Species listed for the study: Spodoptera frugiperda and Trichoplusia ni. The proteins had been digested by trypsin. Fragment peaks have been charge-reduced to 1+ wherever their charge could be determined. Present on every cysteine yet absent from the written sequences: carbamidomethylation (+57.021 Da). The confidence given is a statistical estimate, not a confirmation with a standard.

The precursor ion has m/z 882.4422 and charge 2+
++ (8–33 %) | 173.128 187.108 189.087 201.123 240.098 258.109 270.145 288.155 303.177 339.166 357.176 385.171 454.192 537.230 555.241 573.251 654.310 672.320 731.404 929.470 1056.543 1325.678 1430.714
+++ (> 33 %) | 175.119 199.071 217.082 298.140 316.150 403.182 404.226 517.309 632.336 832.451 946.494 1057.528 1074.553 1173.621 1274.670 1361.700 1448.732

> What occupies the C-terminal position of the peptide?
Arginine, R.

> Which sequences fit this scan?
DTVSSTVQNTVDITQR
Estimated probability: 99%

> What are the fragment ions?
173.128 is int TV-CO, 175.119 is y1, 187.108 is int VS, 189.087 is a2, 199.071 is b2-H2O, 201.123 is int TV, 217.082 is b2, 288.155 is a3, 298.140 is b3-H2O, 303.177 is y2, 316.150 is b3, 385.171 is b4-H2O, 403.182 is b4, 404.226 is y3, 517.309 is y4, 573.251 is b6-H2O, 632.336 is y5, 672.320 is b7-H2O, 731.404 is y6, 832.451 is y7, 929.470 is y8-NH3, 946.494 is y8, 1056.543 is y9-H2O, 1057.528 is y9-NH3, 1074.553 is y9, 1173.621 is y10, 1274.670 is y11, 1361.700 is y12, 1430.714 is y13-H2O, 1448.732 is y13

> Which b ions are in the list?
b2, b3 and b4.

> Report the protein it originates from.
Perilipin-4 isoform X1 (LOC118268825, A0A9R0E3V7, Spodoptera frugiperda), residues 134 to 149.

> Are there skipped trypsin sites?
No.

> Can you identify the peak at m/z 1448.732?
The peak at m/z 1448.732 belongs to y13, i.e. the last 13 residues (SSTVQNTVDITQR), charge 1+.